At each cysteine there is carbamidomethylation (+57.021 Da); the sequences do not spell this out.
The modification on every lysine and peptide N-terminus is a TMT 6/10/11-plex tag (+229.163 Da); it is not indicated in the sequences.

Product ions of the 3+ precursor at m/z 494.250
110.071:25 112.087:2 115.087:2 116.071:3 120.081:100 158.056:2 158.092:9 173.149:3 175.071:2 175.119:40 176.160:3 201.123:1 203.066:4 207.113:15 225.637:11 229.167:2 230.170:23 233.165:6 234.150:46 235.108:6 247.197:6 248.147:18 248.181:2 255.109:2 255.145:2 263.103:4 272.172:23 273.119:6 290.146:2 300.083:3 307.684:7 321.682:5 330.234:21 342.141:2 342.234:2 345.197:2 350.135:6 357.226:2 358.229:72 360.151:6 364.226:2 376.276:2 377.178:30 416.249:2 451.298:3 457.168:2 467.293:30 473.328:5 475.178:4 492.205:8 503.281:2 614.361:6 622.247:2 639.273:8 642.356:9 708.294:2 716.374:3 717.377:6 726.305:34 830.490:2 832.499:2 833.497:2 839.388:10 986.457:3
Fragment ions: 110.071 H immonium; 112.087 R-NH3 immonium; 120.081 F immonium; 158.092 y1-NH3; 175.071 internal DS-CO; 175.119 y1; 201.123 internal IS; 203.066 internal DS; 207.113 internal SF-CO; 230.170 tag ion; 235.108 internal SF; 248.147 b2 2+; 263.103 internal FD; 273.119 y2-NH3; 290.146 y2; 321.682 b3 2+; 330.234 a1; 350.135 internal SFD; 358.229 b1; 360.151 y3-NH3; 377.178 y3; 467.293 a2; 475.178 y4-NH3; 492.205 y4; 614.361 a3; 622.247 y5-NH3; 639.273 y5; 642.356 b3; 708.294 y6-H2O; 726.305 y6; 839.388 y7; 986.457 y8
Proposed peptide: QHFISFDSDR 99%
Modified residues: only the fixed ones
Monoisotopic mass: 1479.7309 Da
Share of listed intensity explained: 76%
Bonds covered: 9 of 9
Protein match: Sorcin (Sri, Q6P069)
Observed mass: 1479.728 Da
Stretches of unproven order: none

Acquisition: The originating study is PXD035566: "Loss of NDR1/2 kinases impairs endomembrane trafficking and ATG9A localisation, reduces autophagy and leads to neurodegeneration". In terms of species, the sample is from Mus musculus. Sample conditions: strain: C57BL/6J background; material: hippocampus; time: postnatal day 20; extract: total proteome (phospho-enrichment flow-through), high-pH reversed-phase fraction; tmt mix: 5 control and 5 Ndr1/2 double knockout hippocampi; fraction: high-pH fraction 4. Protease used: trypsin. The peptide ions were fragmented by HCD; the mass spectrometer was Orbitrap Eclipse.